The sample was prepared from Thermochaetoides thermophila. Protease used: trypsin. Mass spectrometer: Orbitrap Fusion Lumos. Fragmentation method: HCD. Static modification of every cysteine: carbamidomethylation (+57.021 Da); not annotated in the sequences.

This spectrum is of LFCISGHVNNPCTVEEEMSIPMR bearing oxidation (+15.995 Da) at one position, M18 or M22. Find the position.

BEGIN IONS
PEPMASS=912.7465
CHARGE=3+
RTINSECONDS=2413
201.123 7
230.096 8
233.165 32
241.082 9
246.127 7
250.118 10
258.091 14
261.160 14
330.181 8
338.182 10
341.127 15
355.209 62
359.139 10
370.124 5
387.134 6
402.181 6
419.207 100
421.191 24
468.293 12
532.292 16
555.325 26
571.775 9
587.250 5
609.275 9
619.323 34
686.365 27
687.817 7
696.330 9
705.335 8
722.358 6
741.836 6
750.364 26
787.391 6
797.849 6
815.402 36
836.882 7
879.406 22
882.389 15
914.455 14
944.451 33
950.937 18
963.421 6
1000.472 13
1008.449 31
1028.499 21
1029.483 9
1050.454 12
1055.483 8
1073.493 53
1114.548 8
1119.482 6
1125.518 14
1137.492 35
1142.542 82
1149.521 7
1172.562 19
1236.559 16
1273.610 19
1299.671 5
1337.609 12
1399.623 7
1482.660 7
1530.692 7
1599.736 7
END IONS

Modification site M22, peptide LFCISGHVNNPCTVEEEMSIPM(ox)R. Checked against y3 at 419.207, y4 at 532.292 and y5 at 619.323: M22 fits, no fit for M18.

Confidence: high
Peak labels: y3 419.207; b10 1142.542; y3-CH4SO 355.209; y9-CH4SO 1073.493; y9 1137.492; y5 619.323; y8-CH4SO 944.451; a2 233.165; y8 1008.449; y6-CH4SO 686.365; y6 750.364; y5-CH4SO 555.325; b3 421.191; y7 879.406; b9 1028.499; y10-CH4SO 1172.562; y11-CH4SO 1273.610; y4 532.292; y10 1236.559; PCT-H2O internal 341.127; b2 261.160; b10-NH3 1125.518; b8 914.455; PC internal 258.091; y4-CH4SO 468.293; y11 1337.609; b18-H2O²⁺ 1050.454; PCT internal 359.139; b10²⁺ 571.775; a10 1114.548; PC-CO internal 230.096; IS internal 201.123; b13-H2O 1482.660; b14 1599.736; y13-CH4SO 1530.692; b12 1399.623; y20-H2O²⁺ 1149.521; y3-NH3 402.181; y9-H2O 1119.482; y13²⁺ 797.849; b13-H2O²⁺ 741.836; PCTVE internal 587.250